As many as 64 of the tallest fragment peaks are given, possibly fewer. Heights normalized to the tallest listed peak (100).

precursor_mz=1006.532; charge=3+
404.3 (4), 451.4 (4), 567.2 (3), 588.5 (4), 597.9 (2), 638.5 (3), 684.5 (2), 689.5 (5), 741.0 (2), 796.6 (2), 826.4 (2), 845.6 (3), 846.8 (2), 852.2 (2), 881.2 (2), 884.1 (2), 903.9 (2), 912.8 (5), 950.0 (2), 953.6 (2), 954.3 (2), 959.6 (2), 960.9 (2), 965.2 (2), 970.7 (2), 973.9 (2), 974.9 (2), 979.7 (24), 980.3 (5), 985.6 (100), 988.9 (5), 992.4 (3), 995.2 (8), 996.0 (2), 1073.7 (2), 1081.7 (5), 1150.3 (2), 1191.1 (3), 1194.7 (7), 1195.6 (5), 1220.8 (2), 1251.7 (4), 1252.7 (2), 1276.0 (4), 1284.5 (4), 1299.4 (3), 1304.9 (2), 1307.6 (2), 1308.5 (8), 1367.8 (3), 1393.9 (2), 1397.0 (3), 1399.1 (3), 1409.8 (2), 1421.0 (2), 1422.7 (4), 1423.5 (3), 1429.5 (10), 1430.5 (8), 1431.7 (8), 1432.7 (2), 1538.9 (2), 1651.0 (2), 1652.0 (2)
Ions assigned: 404.3 b1, 451.4 y1, 588.5 y2, 638.5 b3, 689.5 y3, 845.6 y5, 846.8 y5 iso1, 884.1 y13++, 912.8 y14++, 953.6 b6, 959.6 y6, 1073.7 y7, 1081.7 b7, 1194.7 b8, 1195.6 b8 iso1, 1220.8 y8, 1251.7 b9, 1252.7 b9 iso1, 1307.6 y21++, 1367.8 y9, 1409.8 b11, 1651.0 b13, 1652.0 b13 iso1
Best match: (tmtpro)-VYASNNQLGGTQIM(ox)FNNGVTHK(tmtpro) (0.99)
PTMs: a TMTpro tag on the N-terminus, oxidation on M14 and a TMTpro tag on K22
Calculated mass: 3016.5686 Da
Intensity explained: 23%
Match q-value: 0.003
Protein: Acetyl-CoA carboxylase, isoform A (Acc, A1Z784)
Species: Drosophila melanogaster
Residues whose order the peaks leave open: Y2-A3, S4-N6, G10-T11, Q12-I13, G18-V19

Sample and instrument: The sample under study is from Drosophila melanogaster. Streptavidin pull-down of biotinylated proteins from larval brains, on-bead LysC/trypsin digestion, TMTpro labelling, high-pH reversed-phase fractionation; nanoLC C18 on Orbitrap Fusion Lumos, data-dependent SPS-MS3 reporter quantitation. Conditions of this sample: material: larval brain; extract: streptavidin pull-down of biotinylated proteins. Protease used: trypsin. Fragment spectra were generated by CID and measured on Orbitrap Fusion Lumos. Fragment masses are of low resolution, good to about 0.5 m/z.